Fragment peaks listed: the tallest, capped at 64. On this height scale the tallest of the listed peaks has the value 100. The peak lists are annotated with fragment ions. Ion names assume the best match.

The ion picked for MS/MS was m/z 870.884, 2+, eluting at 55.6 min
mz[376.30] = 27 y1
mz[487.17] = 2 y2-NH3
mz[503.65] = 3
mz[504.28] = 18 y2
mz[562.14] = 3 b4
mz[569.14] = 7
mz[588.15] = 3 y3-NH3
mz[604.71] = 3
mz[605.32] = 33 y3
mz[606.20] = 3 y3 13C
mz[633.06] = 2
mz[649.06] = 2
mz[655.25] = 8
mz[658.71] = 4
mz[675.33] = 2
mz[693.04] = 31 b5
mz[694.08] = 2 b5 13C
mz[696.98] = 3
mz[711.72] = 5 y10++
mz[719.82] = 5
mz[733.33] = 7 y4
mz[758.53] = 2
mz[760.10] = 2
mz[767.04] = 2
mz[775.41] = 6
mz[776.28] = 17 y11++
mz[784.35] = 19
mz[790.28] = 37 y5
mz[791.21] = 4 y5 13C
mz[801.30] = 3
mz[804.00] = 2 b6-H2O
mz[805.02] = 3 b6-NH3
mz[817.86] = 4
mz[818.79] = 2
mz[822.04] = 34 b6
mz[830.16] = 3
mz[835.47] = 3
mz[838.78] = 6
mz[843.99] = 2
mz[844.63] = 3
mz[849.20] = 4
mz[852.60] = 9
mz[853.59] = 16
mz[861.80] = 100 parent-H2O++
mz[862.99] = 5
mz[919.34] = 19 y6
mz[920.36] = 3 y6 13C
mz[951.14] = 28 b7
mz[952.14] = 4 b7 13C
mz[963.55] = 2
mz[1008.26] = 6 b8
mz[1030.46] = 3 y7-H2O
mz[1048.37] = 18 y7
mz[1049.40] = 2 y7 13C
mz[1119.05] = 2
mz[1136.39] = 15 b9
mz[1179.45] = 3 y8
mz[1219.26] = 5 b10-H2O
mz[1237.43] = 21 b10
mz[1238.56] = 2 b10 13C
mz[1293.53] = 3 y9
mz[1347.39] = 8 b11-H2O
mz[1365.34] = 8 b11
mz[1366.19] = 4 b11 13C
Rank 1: (+42.01)-M(+15.99)EENMEEGQTQK(+229.16)
How sure: 0.60
Lower-ranked matches: (+42.01)-MEENM(+15.99)EEGQTQK(+229.16) (0.40)
The doubt is over which residue is modified.
Taxon: Mus musculus

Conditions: Sample source (organism): Mus musculus. The digestion used trypsin. Fragmentation: CID. Fragments were measured at unit resolution, so match them within 0.5 m/z.